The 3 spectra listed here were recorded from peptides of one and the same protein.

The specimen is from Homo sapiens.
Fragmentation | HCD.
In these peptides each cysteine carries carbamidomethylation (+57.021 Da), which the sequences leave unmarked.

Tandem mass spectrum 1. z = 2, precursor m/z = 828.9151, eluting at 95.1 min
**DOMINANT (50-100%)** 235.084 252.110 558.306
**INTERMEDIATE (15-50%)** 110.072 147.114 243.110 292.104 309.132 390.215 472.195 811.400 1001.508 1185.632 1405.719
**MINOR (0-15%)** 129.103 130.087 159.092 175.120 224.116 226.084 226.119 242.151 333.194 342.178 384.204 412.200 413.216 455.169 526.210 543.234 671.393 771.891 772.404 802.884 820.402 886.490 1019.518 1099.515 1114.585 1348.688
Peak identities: y1+ at 147.114; y2+ at 333.194; y3+ at 390.215; y5+ at 558.306; y6+ at 671.393; y8+ at 886.490; y9+ at 1001.508; y10+ at 1114.585; y11+ at 1185.632; y12+ at 1348.688; y13+ at 1405.719; y14++ at 771.891; b2+ at 252.110; b3+ at 309.132; b4+ at 472.195; b5+ at 543.234; b10+ at 1099.515; y1-H2O+ at 129.103; y1-NH3+ at 130.087; b2-NH3+ at 235.084; b3-NH3+ at 292.104; b4-NH3+ at 455.169; b5-NH3+ at 526.210; a2+ at 224.116; parent-NH3++ at 820.402; int PAG at 226.119; int PAGW at 412.200; imm H at 110.072; imm W at 159.092
Best candidate: NHGYALDNTLPAGWK - high, 99%

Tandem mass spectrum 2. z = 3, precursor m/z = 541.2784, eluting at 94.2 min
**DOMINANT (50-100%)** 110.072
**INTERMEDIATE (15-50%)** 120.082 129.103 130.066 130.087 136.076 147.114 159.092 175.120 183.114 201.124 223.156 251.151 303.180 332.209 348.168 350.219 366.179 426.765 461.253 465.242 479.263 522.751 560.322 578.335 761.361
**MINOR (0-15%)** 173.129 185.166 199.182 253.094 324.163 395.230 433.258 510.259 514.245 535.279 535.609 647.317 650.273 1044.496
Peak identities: y1+ at 147.114; y3+ at 395.230; y4+ at 510.259; y5+ at 647.317; y5++ at 324.163; y6+ at 761.361; y8+ at 1044.496; y8++ at 522.751; y11+++ at 465.242; b3+ at 366.179; b4+ at 479.263; b5+ at 578.335; y1-H2O+ at 129.103; y1-NH3+ at 130.087; b3-H2O+ at 348.168; b4-H2O+ at 461.253; b5-H2O+ at 560.322; a2+ at 201.124; parent-H2O+++ at 535.279; int HL-CO at 223.156; int HL at 251.151; int HD at 253.094; int VHL at 350.219; int PWNHD at 650.273; imm H at 110.072; imm F at 120.082; imm W at 159.092; parent-H2O+++ M+1 at 535.609
Best candidate: EVHLVPWNHDFTK - high, 99%

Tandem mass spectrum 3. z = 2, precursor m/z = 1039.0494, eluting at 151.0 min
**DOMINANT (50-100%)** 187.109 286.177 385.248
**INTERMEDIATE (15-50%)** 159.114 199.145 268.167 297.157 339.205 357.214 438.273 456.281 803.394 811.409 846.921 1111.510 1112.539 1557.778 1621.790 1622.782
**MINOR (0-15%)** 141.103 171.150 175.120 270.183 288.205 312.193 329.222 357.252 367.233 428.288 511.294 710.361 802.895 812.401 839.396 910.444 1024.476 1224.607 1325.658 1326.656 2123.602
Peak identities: y1+ at 175.120; y2+ at 288.205; y5+ at 710.361; y6+ at 839.396; y7+ at 910.444; y8+ at 1024.476; y9+ at 1111.510; y10+ at 1224.607; y11+ at 1325.658; y14+ at 1621.790; y14++ at 811.409; y15++ at 846.921; b2+ at 187.109; b3+ at 286.177; b4+ at 385.248; b5+ at 456.281; y14-NH3++ at 802.895; b3-H2O+ at 268.167; b4-H2O+ at 367.233; b5-H2O+ at 438.273; a2+ at 159.114; a4+ at 357.252; a5+ at 428.288; int VV-CO at 171.150; int VV at 199.145; int VVA at 270.183; int PAQ at 297.157; int VAPA at 339.205; y11+ M+1 at 1326.656; y14+ M+1 at 1622.782
Best candidate: SVVVAPAQTLSNAEFQM[Oxidation]LR - high, 99%

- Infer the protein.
  Carbamoyl-phosphate synthase [ammonia], mitochondrial (CPS1, P31327).

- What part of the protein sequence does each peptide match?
  EVHLVPWNHDFTK (241-253), NHGYALDNTLPAGWK (336-350), SVVVAPAQTLSNAEFQMLR (663-681).

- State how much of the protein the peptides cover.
  47 of 1500 amino acid residues (3%).